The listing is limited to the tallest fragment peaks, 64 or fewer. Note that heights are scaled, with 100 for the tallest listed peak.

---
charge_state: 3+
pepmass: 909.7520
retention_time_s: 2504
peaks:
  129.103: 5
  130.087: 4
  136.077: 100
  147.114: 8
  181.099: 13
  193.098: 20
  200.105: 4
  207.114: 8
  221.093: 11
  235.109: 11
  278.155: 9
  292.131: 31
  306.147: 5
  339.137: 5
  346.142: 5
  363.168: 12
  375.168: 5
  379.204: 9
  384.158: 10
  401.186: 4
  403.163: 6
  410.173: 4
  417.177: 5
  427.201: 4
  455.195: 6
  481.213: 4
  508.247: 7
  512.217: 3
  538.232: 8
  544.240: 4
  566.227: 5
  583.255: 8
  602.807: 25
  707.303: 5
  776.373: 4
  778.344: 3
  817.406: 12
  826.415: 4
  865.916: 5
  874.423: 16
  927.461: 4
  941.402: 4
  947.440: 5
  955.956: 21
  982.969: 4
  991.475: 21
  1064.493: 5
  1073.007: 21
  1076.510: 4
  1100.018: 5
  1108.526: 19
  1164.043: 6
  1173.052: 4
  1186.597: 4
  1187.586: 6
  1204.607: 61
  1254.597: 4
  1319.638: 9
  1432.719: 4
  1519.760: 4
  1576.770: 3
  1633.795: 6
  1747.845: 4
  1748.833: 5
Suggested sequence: GYYQAYAYNGGSLDPNTRVEETMK (99%)
Elemental formula: C119H175N31O41S
Theoretical neutral mass: 2726.2282 Da
Precursor mass error: +2.2 ppm
Matched intensity: 85%
Cleavages seen: 17 of 23
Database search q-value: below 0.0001
Neutral mass: 2726.234 Da
Order not fixed by the main ion series: G1-Y2, P15-E20
Annotated peaks: {"129.103": "y1-H2O", "130.087": "y1-NH3", "136.077": "Y immonium", "147.114": "y1", "181.099": "y3-H2O++", "193.098": "a2", "200.105": "internal-QA", "207.114": "internal-AY-CO", "221.093": "b2", "235.109": "internal-AY", "278.155": "y2", "292.131": "internal-YQ", "306.147": "internal-AYA", "363.168": "internal-YQA", "379.204": "y3", "384.158": "b3", "455.195": "internal-YYQ", "508.247": "y4", "512.217": "b4", "566.227": "b5-NH3", "583.255": "b5", "602.807": "y10++", "817.406": "y15++", "865.916": "y16-NH3++", "874.423": "y16++", "947.440": "y17-NH3++", "955.956": "y17++", "982.969": "y18-NH3++", "991.475": "y18++", "1064.493": "y19-NH3++", "1073.007": "y19++", "1100.018": "y20-NH3++", "1108.526": "y20++", "1164.043": "y21-NH3++", "1186.597": "y10-H2O", "1187.586": "y10-NH3", "1204.607": "y10", "1319.638": "y11", "1432.719": "y12", "1519.760": "y13", "1576.770": "y14", "1633.795": "y15", "1747.845": "y16"}

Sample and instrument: Digested with trypsin. Acquired on Orbitrap Exploris 480 with HCD.